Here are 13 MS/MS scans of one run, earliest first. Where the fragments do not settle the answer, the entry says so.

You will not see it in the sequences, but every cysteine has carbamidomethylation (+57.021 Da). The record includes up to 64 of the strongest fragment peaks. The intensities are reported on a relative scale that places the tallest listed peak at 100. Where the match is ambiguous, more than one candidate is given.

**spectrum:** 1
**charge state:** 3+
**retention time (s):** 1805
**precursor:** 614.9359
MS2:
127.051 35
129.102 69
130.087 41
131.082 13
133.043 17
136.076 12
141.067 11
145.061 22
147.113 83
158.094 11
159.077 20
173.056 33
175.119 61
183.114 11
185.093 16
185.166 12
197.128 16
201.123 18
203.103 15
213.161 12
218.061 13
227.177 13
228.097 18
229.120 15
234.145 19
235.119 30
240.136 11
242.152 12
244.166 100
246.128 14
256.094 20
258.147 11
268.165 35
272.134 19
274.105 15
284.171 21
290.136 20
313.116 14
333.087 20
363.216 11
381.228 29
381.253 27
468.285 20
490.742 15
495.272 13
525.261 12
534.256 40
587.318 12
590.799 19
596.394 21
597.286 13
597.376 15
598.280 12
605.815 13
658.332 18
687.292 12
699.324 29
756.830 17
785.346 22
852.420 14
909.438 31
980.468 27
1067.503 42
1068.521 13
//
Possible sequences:
1. GDTGN[Deamidated]GCLSAGGHYNPHK (confidence 90%)
Theoretical neutral mass: 1841.7751 Da
Protein's organism: Caenorhabditis elegans
Order not fixed by the main ion series: G1-D2, G6-C7, G12-H13
Interpreted peaks: 147.113 (y1) | 129.102 (y1-H2O) | 1067.503 (y10) | 130.087 (y1-NH3) | 534.256 (y10²⁺) | 173.056 (b2) | 909.438 (y8) | 381.228 (y3) | 699.324 (y13²⁺) | 980.468 (y9) | 785.346 (y15²⁺) | 145.061 (a2) | 284.171 (y2) | 333.087 (internal N[Deamidated]GC) | 256.094 (b3-H2O) | 590.799 (y11²⁺) | 658.332 (y5) | 133.043 (immonium C(cam)) | 756.830 (y14²⁺) | 274.105 (b3) | 490.742 (y9²⁺) | 313.116 (b4-H2O) | 852.420 (y7) | 495.272 (y4) | 136.076 (immonium Y) | 363.216 (y3-H2O)

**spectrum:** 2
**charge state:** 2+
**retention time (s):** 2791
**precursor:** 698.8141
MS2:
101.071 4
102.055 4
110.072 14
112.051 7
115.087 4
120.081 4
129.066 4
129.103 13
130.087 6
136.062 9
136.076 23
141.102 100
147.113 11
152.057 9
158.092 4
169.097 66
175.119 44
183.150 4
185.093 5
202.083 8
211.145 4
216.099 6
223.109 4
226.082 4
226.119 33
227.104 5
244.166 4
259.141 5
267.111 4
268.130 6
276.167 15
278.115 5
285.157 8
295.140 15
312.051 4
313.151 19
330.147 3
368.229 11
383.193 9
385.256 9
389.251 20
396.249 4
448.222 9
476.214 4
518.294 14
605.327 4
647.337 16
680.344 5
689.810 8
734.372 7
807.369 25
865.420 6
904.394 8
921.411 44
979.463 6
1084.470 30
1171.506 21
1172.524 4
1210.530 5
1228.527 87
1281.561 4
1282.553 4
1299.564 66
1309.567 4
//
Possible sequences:
1. PAGSYNCEELTR (confidence 99%)
Theoretical neutral mass: 1395.6089 Da
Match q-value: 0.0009
Protein's organism: Caenorhabditis elegans
Order not fixed by the main ion series: none
Interpreted peaks: 141.102 (a2) | 1228.527 (y10) | 1299.564 (y11) | 169.097 (b2) | 175.119 (y1) | 921.411 (y7) | 226.119 (b3) | 1084.470 (y8) | 807.369 (y6) | 136.076 (immonium Y) | 1171.506 (y9) | 389.251 (y3) | 313.151 (b4) | 647.337 (y5) | 276.167 (y2) | 295.140 (b4-H2O) | 518.294 (y4) | 448.222 (a5) | 285.157 (a4) | 689.810 (precursor-H2O²⁺) | 216.099 (internal AGS) | 259.141 (y2-NH3) | 278.115 (internal YN) | 1281.561 (y11-H2O) | 102.055 (immonium E) | 158.092 (y1-NH3) | 129.066 (internal AG) | 101.071 (internal AG-CO) | 476.214 (b5)

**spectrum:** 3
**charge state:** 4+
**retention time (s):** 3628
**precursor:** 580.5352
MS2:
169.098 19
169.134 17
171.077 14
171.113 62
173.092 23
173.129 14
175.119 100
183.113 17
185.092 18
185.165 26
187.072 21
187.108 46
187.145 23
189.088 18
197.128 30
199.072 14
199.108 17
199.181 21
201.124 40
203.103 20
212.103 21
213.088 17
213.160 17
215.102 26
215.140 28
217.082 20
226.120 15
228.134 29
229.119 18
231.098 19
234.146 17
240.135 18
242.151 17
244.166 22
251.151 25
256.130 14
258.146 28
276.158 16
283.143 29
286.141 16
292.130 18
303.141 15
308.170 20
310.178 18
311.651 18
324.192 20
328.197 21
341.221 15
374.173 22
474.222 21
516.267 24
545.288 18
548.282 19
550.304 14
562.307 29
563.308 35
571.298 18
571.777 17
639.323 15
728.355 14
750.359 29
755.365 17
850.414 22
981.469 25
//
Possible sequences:
1. LHENQQIVIDM[Oxidation]PEHNVEEK via the M+1 peak (confidence 55%)
2. anything else (confidence 45%)
Interpreted peaks: 750.359 (b6) | 258.146 (y2-H2O) | 251.151 (b2) | 981.469 (y8) | 203.103 (y3²⁺) | 311.651 (b5²⁺) | 755.365 (y6) | 276.158 (y2) | 303.141 (b5-NH3²⁺) | 728.355 (y12²⁺)

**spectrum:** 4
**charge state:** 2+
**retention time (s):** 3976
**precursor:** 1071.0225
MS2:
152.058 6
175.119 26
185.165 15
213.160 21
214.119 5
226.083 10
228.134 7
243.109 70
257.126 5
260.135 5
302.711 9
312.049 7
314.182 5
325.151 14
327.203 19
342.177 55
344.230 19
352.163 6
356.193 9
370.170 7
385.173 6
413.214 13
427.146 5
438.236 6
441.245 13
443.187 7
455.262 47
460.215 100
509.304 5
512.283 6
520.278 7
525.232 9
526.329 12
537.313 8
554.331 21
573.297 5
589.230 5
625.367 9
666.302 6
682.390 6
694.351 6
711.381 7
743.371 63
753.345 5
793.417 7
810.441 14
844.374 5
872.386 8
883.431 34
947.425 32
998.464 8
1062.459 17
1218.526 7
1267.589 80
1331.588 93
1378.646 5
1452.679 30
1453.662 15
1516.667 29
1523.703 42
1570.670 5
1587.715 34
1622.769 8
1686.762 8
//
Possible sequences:
1. IVNQVAGQP[Oxidation]GVDGM[Oxidation]P[Oxidation]GLP[Oxidation]GDR (confidence 75%)
2. anything else (confidence 25%)
Interpreted peaks: 460.215 (y4) | 1331.588 (y13) | 1267.589 (y13-CH4SO) | 243.109 (internal NQ) | 743.371 (y7) | 342.177 (internal VNQ) | 455.262 (b4) | 1523.703 (y16-CH4SO) | 1587.715 (y16) | 883.431 (y9-CH4SO) | 947.425 (y9) | 1452.679 (y15-CH4SO) | 1516.667 (y15) | 175.119 (y1) | 554.331 (b5) | 213.160 (b2) | 327.203 (b3) | 1062.459 (y10) | 185.165 (a2) | 810.441 (b8) | 413.214 (internal NQVA) | 441.245 (internal VNQV) | 625.367 (b6) | 356.193 (internal QVAG) | 1686.762 (y17) | 1622.769 (y17-CH4SO) | 872.386 (y8-H2O) | 793.417 (b8-NH3) | 443.187 (y4-NH3) | 228.134 (internal QV) | 1218.526 (y12) | 370.170 (internal AGQP[Oxidation]) | 438.236 (b4-NH3) | 682.390 (b7) | 666.302 (y13²⁺) | 385.173 (internal P[Oxidation]GVD) | 257.126 (internal AGQ) | 214.119 (internal VN) | 589.230 (internal P[Oxidation]GVDGM[Oxidation]) | 1570.670 (y16-NH3) | 573.297 (y5)

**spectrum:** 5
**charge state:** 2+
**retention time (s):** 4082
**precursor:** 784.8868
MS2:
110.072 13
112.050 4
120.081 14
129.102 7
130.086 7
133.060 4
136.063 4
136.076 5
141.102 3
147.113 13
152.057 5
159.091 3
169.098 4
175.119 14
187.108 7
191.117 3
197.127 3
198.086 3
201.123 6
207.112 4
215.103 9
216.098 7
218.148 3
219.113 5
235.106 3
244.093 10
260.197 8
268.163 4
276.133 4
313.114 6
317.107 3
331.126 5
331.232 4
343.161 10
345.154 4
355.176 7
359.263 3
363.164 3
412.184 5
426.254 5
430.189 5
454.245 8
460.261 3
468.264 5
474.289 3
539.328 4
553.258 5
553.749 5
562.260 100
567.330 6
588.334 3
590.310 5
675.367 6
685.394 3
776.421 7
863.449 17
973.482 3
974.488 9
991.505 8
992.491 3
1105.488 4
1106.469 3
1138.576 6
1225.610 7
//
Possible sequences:
1. VDQSFQSTSNDVIK via the M+1 peak (confidence 99%)
Theoretical neutral mass: 1566.7526 Da
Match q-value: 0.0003
Protein's organism: Caenorhabditis elegans
Order not fixed by the main ion series: V1-D2
Interpreted peaks: 863.449 (y8) | 120.081 (immonium F) | 147.113 (y1) | 343.161 (b3) | 215.103 (b2) | 974.488 (y9-NH3) | 260.197 (y2) | 991.505 (y9) | 129.102 (y1-H2O) | 1225.610 (y11) | 776.421 (y7) | 130.086 (y1-NH3) | 187.108 (a2) | 675.367 (y6) | 1138.576 (y10) | 313.114 (internal DQS-H2O) | 412.184 (b4-H2O) | 430.189 (b4) | 331.126 (internal DQS) | 345.154 (internal QSF-H2O) | 363.164 (internal QSF) | 588.334 (y5) | 359.263 (y3) | 474.289 (y4) | 317.107 (internal SND)

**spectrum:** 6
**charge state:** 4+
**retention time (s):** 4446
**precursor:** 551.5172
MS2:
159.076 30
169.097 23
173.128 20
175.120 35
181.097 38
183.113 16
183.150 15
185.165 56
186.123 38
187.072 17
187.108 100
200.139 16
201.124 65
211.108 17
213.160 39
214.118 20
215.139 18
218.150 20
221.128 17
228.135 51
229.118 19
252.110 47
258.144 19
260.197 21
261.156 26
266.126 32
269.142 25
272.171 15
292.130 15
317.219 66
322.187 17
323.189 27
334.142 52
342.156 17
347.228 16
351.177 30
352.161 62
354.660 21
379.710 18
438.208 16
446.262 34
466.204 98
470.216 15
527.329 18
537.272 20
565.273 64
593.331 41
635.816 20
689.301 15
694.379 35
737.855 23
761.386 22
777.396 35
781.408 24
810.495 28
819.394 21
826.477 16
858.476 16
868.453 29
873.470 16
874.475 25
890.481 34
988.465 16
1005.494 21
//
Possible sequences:
1. DVHNVYGFHQHSSTFEGLK via the M+1 peak (confidence 99%)
Theoretical neutral mass: 2201.0290 Da
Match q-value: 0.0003
Protein's organism: Caenorhabditis elegans
Order not fixed by the main ion series: D1-H3, G7-F8, H9-Q10, L18-K19
Interpreted peaks: 187.108 (a2) | 466.204 (b4) | 317.219 (y3) | 565.273 (b5) | 352.161 (b3) | 334.142 (internal FEG) | 593.331 (y5) | 694.379 (y6) | 446.262 (y4) | 351.177 (internal VHN) | 868.453 (y8) | 781.408 (y7) | 737.855 (y13²⁺) | 819.394 (y14²⁺) | 260.197 (y2) | 1005.494 (y9) | 635.816 (y11²⁺) | 342.156 (internal GFH) | 988.465 (y9-NH3) | 438.208 (a4) | 470.216 (internal GFHQ)

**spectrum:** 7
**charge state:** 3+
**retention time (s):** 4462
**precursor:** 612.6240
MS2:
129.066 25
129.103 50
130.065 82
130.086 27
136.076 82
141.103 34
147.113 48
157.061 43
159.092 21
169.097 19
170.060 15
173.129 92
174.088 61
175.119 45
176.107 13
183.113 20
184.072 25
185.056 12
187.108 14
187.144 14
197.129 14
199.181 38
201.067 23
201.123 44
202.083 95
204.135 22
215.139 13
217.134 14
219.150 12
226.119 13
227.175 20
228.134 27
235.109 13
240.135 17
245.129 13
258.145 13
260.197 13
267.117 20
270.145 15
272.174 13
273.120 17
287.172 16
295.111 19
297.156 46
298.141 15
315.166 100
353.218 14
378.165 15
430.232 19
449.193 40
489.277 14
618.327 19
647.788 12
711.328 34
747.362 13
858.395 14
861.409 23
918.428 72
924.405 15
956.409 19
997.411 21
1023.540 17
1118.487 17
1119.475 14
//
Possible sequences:
1. NSLINSAW[Dioxidation]GNEEREGK (confidence 90%)
Theoretical neutral mass: 1834.8446 Da
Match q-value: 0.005
Protein's organism: Caenorhabditis elegans
Order not fixed by the main ion series: N1-S2, I4-N5, S6-W8, R13-E14
Interpreted peaks: 315.166 (b3) | 202.083 (b2) | 918.428 (b8) | 174.088 (a2) | 129.103 (y1-H2O) | 147.113 (y1) | 297.156 (b3-H2O) | 130.086 (y1-NH3) | 184.072 (b2-H2O) | 861.409 (y7) | 204.135 (y2) | 159.092 (immonium W) | 618.327 (y5) | 1118.487 (y9-H2O) | 273.120 (internal NSA) | 287.172 (a3) | 298.141 (b3-NH3) | 187.108 (y2-NH3) | 1119.475 (y9-NH3) | 489.277 (y4) | 747.362 (y6) | 185.056 (b2-NH3) | 647.788 (y11²⁺)

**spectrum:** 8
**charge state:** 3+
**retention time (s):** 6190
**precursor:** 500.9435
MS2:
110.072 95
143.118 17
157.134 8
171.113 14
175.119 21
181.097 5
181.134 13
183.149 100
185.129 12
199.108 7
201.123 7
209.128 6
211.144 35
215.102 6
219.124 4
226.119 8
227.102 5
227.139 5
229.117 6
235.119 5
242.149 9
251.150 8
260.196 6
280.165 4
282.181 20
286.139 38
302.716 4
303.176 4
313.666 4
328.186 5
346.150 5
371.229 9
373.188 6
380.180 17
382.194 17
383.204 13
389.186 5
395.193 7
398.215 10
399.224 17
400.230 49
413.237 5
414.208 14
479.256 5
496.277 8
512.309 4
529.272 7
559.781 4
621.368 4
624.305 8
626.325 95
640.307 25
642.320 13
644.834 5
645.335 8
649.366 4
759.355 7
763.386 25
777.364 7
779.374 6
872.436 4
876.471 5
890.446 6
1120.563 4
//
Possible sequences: none found

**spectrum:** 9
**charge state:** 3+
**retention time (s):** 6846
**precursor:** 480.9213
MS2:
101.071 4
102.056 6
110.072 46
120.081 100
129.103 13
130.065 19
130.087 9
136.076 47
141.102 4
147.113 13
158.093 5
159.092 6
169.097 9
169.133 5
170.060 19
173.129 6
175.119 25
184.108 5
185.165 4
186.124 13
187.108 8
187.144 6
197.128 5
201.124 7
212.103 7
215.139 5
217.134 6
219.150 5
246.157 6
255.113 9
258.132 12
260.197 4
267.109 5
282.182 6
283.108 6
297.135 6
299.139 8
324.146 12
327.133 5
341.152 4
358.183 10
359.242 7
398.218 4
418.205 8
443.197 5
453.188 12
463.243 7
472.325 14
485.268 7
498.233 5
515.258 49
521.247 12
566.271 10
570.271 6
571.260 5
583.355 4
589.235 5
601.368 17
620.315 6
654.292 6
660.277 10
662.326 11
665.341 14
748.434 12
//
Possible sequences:
1. WHELVIFPNER via the M+1 peak (confidence 99%)
Theoretical neutral mass: 1438.7357 Da
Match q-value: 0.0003
Protein's organism: Caenorhabditis elegans
Order not fixed by the main ion series: W1-H2, N9-E10
Interpreted peaks: 120.081 (immonium F) | 515.258 (y4) | 110.072 (immonium H) | 175.119 (y1) | 665.341 (b5) | 258.132 (y4²⁺) | 453.188 (b3) | 324.146 (b2) | 662.326 (y5) | 566.271 (b4) | 418.205 (y3) | 212.103 (internal PN) | 159.092 (immonium W) | 102.056 (immonium E) | 158.093 (y1-NH3) | 498.233 (y4-NH3) | 267.109 (internal HE) | 184.108 (internal PN-CO)

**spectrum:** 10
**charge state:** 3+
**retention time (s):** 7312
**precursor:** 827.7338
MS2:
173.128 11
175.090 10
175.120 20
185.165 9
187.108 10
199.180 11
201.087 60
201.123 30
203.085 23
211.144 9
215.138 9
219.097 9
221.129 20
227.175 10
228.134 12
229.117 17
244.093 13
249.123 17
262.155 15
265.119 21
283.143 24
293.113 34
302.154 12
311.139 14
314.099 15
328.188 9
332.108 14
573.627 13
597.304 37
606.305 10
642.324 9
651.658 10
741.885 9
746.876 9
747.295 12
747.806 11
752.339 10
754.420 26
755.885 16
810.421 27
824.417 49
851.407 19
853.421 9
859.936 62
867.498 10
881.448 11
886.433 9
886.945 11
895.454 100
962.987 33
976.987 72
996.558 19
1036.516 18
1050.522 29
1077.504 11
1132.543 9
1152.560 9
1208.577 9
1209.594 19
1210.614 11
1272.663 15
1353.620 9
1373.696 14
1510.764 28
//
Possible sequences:
1. RLLNQELEFETHHAAYFYEA (confidence 99%)
Theoretical neutral mass: 2480.1761 Da
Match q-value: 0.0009
Protein's organism: Caenorhabditis elegans
Peptide ends: one end was not made by the enzyme
Order not fixed by the main ion series: R1-E6, F9-E10, E19-A20
Interpreted peaks: 895.454 (b15²⁺) | 976.987 (b16²⁺) | 859.936 (b14²⁺) | 201.087 (y2-H2O) | 824.417 (b13²⁺) | 293.113 (internal YE) | 1050.522 (b17²⁺) | 1510.764 (b12) | 754.420 (b6) | 283.143 (internal YF-CO) | 265.119 (internal YE-CO) | 996.558 (b8) | 755.885 (b12²⁺) | 1272.663 (b10) | 1373.696 (b11) | 311.139 (internal YF) | 228.134 (internal LN) | 886.945 (b15-NH3²⁺) | 199.180 (internal LL-CO) | 867.498 (b7) | 227.175 (internal LL) | 219.097 (y2) | 746.876 (b12-H2O²⁺)

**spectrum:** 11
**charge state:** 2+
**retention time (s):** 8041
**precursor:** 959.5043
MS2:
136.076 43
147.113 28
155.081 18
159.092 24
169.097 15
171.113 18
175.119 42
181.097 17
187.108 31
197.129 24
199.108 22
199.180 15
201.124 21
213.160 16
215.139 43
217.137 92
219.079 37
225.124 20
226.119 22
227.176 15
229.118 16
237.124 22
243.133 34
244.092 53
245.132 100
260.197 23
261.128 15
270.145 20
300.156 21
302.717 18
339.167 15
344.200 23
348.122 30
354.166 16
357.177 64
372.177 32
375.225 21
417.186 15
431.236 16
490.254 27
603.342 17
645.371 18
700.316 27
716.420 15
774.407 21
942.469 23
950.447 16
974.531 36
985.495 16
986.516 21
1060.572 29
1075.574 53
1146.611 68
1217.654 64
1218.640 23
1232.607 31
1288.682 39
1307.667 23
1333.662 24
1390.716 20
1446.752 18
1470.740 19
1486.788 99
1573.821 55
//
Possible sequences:
1. MLVSPTAAATSIEQQTIR via the M+1 peak (confidence 90%)
Theoretical neutral mass: 1916.0037 Da
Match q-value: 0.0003
Protein's organism: Caenorhabditis elegans
Order not fixed by the main ion series: M1-L2, P5-T6, S11-I12, Q14-I17
Interpreted peaks: 245.132 (b2) | 1486.788 (y14) | 217.137 (a2) | 1146.611 (y10) | 1217.654 (y11) | 357.177 (internal SPTA) | 1573.821 (y15) | 1075.574 (y9) | 175.119 (y1) | 1288.682 (y12) | 974.531 (y8) | 344.200 (b3) | 774.407 (y6) | 270.145 (internal PTA) | 645.371 (y5) | 431.236 (b4)

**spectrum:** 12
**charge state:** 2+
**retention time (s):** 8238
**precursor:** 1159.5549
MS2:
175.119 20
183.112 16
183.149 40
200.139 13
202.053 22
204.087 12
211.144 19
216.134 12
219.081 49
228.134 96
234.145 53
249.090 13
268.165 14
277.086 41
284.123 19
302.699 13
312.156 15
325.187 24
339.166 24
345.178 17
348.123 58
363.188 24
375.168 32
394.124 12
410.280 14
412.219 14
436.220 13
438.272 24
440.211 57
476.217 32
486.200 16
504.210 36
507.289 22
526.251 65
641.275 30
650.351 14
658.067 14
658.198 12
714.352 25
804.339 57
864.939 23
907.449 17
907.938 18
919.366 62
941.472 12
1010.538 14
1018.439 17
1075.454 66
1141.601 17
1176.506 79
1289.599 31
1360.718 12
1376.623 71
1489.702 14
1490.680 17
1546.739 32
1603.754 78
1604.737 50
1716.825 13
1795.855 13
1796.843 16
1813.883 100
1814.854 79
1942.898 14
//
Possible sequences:
1. GVAM[Oxidation]EPIGGLSITGVDYDYESK via the M+1 peak (confidence 99%)
Theoretical neutral mass: 2316.0831 Da
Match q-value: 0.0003
Protein's organism: Caenorhabditis elegans
Order not fixed by the main ion series: G1-A3, S21-K22
Interpreted peaks: 1813.883 (y17) | 228.134 (b3) | 1176.506 (y10) | 1603.754 (y15) | 1376.623 (y12) | 1075.454 (y9) | 526.251 (y4) | 919.366 (y7) | 348.123 (internal AM[Oxidation]E) | 804.339 (y6) | 440.211 (b5-CH4SO) | 234.145 (y2) | 219.081 (internal AM[Oxidation]) | 277.086 (internal M[Oxidation]E) | 183.149 (internal PI-CO) | 504.210 (b5) | 375.168 (b4) | 476.217 (a5) | 1546.739 (y14) | 1289.599 (y11) | 641.275 (y5) | 714.352 (b7) | 325.187 (internal PIGG) | 438.272 (internal PIGGL) | 363.188 (y3) | 211.144 (internal PI) | 345.178 (y3-H2O) | 1141.601 (b12) | 907.449 (y17²⁺) | 1018.439 (y8) | 486.200 (b5-H2O) | 1796.843 (y17-NH3) | 1942.898 (y18) | 650.351 (b7-CH4SO) | 1489.702 (y13) | 268.165 (internal PIG) | 1795.855 (y17-H2O) | 200.139 (a3) | 249.090 (internal M[Oxidation]E-CO) | 1716.825 (y16) | 941.472 (b10) | 394.124 (internal DYD) | 216.134 (y2-H2O)

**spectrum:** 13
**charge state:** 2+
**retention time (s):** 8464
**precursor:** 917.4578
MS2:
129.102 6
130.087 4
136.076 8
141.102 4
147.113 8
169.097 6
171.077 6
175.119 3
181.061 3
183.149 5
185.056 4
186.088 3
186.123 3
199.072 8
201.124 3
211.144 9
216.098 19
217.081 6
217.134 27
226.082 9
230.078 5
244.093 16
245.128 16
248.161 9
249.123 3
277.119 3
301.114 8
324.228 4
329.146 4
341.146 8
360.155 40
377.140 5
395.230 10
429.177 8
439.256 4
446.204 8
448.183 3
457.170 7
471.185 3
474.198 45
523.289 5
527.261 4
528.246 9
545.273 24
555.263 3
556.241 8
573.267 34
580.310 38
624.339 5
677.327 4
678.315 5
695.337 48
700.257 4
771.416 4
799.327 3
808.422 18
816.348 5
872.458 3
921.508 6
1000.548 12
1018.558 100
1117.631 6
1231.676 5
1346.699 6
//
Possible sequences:
1. NEPFDNVPLLN[Deamidated]GQFTK (confidence 99%)
Theoretical neutral mass: 1832.8945 Da
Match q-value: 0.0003
Protein's organism: Caenorhabditis elegans
Order not fixed by the main ion series: N1-E2
Interpreted peaks: 1018.558 (y9) | 695.337 (y6) | 474.198 (internal PFDN) | 360.155 (internal PFD) | 580.310 (y5) | 573.267 (internal PFDNV) | 217.134 (internal PF-CO) | 216.098 (a2) | 808.422 (y7) | 245.128 (internal PF) | 244.093 (b2) | 1000.548 (y9-H2O) | 395.230 (y3) | 248.161 (y2) | 211.144 (internal PL) | 226.082 (b2-H2O) | 341.146 (b3) | 147.113 (y1) | 301.114 (internal N[Deamidated]GQ) | 1117.631 (y10) | 129.102 (y1-H2O) | 921.508 (y8) | 1346.699 (y12) | 230.078 (internal DN) | 183.149 (internal PL-CO) | 523.289 (y4) | 624.339 (internal PLLN[Deamidated]GQ) | 816.348 (b7) | 678.315 (y6-NH3) | 1231.676 (y11) | 324.228 (internal PLL) | 130.087 (y1-NH3) | 329.146 (internal DNV) | 439.256 (internal PLLN[Deamidated]) | 677.327 (y6-H2O) | 700.257 (b6-NH3) | 799.327 (b7-NH3) | 471.185 (b4-NH3) | 249.123 (internal FT) | 186.088 (internal GQ) | 448.183 (internal N[Deamidated]GQF)

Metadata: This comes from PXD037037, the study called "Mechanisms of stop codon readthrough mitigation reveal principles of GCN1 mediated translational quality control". Species listed for the study: Caenorhabditis elegans and Homo sapiens. The digestion used trypsin. MS2 spectra: HCD, acquired on Q Exactive HF.